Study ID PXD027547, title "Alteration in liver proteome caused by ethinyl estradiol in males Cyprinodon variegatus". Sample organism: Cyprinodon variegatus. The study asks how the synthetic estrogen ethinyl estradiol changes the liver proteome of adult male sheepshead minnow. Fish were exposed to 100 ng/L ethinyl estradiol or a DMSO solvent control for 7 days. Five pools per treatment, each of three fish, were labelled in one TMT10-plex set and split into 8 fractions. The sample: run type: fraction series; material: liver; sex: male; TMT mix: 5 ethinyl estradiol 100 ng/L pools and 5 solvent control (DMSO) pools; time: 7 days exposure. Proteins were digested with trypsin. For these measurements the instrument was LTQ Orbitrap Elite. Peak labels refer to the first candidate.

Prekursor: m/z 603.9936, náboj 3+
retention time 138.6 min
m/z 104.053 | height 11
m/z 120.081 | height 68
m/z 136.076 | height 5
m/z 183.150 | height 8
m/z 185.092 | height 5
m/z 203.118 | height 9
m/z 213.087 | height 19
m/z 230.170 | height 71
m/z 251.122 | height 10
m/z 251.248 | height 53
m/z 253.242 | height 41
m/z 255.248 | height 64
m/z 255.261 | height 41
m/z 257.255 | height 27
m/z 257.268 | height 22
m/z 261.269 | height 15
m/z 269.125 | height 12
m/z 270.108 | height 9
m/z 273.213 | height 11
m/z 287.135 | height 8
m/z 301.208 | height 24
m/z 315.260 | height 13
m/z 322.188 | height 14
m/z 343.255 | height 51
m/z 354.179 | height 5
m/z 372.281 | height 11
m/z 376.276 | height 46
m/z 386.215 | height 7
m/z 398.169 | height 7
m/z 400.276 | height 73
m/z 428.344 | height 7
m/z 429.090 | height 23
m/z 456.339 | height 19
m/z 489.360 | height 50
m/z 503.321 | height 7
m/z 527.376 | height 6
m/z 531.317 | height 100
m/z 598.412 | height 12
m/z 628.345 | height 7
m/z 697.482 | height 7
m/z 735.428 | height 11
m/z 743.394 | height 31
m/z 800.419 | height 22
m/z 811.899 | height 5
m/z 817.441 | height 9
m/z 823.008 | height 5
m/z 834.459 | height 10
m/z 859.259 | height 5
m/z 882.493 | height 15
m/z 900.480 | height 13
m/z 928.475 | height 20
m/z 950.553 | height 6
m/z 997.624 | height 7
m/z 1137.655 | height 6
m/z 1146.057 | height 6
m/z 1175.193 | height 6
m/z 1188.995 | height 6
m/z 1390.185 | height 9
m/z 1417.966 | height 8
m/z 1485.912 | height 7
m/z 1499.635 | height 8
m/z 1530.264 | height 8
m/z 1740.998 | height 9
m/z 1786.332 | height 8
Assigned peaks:
- 376.276: y1
- 489.360: y2
- 735.428: y4
- 882.493: y5
- 301.208: b1
- 400.276: b2
- 531.317: b3
- 743.394: b5
- 800.419: b6
- 928.475: b7
- 273.213: a1
- 372.281: a2
- 503.321: a3
- 900.480: a7
- 185.092: internal PD-CO
- 213.087: internal PD
- 270.108: internal PDG
- 398.169: internal PDGQ
- 104.053: imm. M
- 120.081: imm. F
- 230.170: cleaved tag
Proposed peptide: (tmt)-AVMPDGQFMDLK(tmt)
Estimated probability: 99%
Alternative assignments: none
Mods: a TMT 6/10/11-plex tag on the N-terminus and a TMT 6/10/11-plex tag on K12; Chemical formula: C75[13C]8H134N16[15N]2O22S2; Precursor error: +1.1 ppm; Intensity explained: 50%; Bond coverage: 9 of 11; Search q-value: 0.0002; Protein: Peroxiredoxin-1 (A0A3Q2E4Z2); Residues: 19-30; Organism: Cyprinodon variegatus